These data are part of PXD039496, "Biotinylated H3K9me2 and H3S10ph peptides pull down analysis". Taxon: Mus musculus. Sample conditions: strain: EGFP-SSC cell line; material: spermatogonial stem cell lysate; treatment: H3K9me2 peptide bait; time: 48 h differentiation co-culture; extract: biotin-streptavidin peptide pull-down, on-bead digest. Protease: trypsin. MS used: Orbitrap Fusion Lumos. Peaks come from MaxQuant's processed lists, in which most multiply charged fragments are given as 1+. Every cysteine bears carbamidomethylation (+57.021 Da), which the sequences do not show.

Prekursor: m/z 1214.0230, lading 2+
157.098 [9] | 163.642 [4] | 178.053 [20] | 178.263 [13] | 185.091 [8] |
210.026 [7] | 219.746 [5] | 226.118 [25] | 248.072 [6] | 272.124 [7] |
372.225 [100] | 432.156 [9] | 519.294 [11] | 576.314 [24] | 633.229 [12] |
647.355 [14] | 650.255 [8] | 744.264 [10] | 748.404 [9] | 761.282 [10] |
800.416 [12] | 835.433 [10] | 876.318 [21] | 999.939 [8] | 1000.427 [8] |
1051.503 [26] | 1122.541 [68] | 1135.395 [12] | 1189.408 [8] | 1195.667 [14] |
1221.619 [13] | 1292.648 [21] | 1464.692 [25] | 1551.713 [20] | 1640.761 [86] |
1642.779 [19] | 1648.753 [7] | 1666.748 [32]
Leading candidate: SPSCSNQDSGDAVAS[Formyl]TSTAGFPQK
Posterior probability: 50%
Other contenders: SPSCSNQDSGDAVAST[Formyl]STAGFPQK (prob. 35%)
From protein: Melanoma-associated antigen B4 (Mageb4, A2A9R3) | Residues: 38-61 | Organism: Mus musculus | Measured neutral mass: 2426.031 Da
Peak labels for the leading candidate:
a2: 157.098
b2: 185.091
PQ internal: 226.118
b3: 272.124
y3: 372.225
b4: 432.156
y4: 519.294
y5: 576.314
b6: 633.229
y6: 647.355
b7-NH3: 744.264
y7: 748.404
b7: 761.282
y8: 835.433
b8: 876.318
y10: 1051.503
y11: 1122.541
b11: 1135.395
b12-NH3: 1189.408
y12: 1221.619
y13: 1292.648
y15: 1464.692
y16: 1551.713
y17-H2O: 1648.753
y17: 1666.748